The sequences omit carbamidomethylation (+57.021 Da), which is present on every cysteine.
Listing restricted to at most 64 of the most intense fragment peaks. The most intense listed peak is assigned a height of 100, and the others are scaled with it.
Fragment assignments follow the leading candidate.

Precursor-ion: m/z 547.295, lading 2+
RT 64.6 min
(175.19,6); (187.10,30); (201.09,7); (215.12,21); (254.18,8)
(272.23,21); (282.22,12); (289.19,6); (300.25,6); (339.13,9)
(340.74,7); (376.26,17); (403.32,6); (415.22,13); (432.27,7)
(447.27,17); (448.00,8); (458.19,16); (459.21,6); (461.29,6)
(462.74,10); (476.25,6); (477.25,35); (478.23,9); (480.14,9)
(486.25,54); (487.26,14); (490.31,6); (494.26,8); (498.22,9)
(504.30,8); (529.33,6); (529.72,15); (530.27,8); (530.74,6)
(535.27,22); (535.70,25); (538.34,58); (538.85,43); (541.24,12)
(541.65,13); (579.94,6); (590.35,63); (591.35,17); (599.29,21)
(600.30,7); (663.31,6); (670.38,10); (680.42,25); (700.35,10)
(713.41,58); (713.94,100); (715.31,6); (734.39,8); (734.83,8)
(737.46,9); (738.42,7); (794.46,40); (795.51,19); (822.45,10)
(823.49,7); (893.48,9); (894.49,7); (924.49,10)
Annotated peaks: 272.23 a(3) or y(3)-NH3, 282.22 b(3)-H2O, 289.19 y(3), 300.25 b(3), 339.13 b(4)-H2O, 376.26 y(4), 447.27 y(9)²⁺, 476.25 a(5), 477.25 y(5), 478.23 y(5) M+1, 486.25 b(5)-H2O, 487.26 b(5)-H2O M+1, 504.30 b(5), 538.34 precursor-H2O²⁺, 590.35 y(6), 591.35 y(6) M+1, 599.29 b(6)-H2O, 600.30 b(6)-H2O M+1, 700.35 b(7)-H2O, 737.46 y(7), 794.46 y(8), 795.51 y(8) M+1, 893.48 y(9)
Best hit: EAVGFLTSAAK
Confidence: 99%
Calculated mass: 1092.5815 Da
Bonds covered: 7 of 10
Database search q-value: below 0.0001
Source protein: Uncharacterized protein (AB1Y20_000722, A0AB34K5L2)
Position in protein: 139-149
Species: Prymnesium parvum
Neutral mass: 1092.575 Da

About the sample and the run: Sample source (organism): Prymnesium parvum. Lyophilized cells lysed in urea/SDS buffer, sonicated, reduced (DTT), alkylated (IAA), trypsin digested; nanoLC C18 (150 mm) 183-min gradient, Orbitrap Fusion positive mode, data-dependent HCD with ion-trap MS2. Sample conditions: strain: 12B1; material: lyophilized cell pellet; extract: tryptic peptides (urea/SDS lysate). The digest was prepared with trypsin. Fragmentation was carried out by CID, with Orbitrap Fusion as the instrument. Fragment tolerance: 0.5 m/z.